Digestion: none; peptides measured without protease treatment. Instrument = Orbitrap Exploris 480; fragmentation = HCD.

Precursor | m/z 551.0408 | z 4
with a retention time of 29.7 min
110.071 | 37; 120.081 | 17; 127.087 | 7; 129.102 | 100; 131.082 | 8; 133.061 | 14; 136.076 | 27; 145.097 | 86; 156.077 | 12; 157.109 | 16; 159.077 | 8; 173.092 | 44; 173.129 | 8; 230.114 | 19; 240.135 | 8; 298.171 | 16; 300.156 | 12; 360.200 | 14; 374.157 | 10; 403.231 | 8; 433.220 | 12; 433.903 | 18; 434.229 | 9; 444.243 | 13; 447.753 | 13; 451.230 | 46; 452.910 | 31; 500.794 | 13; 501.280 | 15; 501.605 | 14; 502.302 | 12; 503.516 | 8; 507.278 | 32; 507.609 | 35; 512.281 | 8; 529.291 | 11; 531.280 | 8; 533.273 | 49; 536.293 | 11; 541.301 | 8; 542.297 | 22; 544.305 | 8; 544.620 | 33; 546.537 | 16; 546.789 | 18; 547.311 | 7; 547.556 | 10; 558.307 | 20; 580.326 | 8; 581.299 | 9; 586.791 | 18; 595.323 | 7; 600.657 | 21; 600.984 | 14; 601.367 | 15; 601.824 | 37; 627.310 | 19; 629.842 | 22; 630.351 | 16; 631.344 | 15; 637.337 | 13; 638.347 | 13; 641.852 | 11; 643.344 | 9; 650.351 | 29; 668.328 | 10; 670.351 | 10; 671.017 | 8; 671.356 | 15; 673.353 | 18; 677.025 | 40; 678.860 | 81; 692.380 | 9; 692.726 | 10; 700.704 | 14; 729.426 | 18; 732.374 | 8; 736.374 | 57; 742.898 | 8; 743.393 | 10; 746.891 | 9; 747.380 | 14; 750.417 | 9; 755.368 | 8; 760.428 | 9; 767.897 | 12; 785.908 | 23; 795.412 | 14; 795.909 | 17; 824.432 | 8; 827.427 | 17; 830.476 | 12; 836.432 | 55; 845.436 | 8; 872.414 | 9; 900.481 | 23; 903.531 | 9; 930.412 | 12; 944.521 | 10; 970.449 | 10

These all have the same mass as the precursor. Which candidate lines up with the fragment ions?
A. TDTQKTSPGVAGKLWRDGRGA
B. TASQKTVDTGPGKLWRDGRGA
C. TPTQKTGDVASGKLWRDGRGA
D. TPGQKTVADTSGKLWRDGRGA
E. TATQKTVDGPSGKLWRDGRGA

Candidate E. Counting the matched b and y ions gives 4 for A, 7 for B, 7 for C, 7 for D and 17 for E.

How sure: 99%
Explained peaks: 360.200 y4; 558.307 y10++; 601.824 y11++; 650.351 y12++; 433.903 y12+++; 678.860 y13++; 452.910 y13+++; 736.374 y14++; 836.432 y16++; 900.481 y17++; 600.657 y17+++; 643.344 y18+++; 677.025 y19+++; 700.704 y20+++; 173.092 b2; 631.344 b6; 845.436 b8; 670.351 y13-NH3++; 512.281 b5-H2O; 827.427 b8-H2O; 145.097 a2; 546.537 p-H2O++++; 546.789 p-NH3++++; 444.243 int. KTVD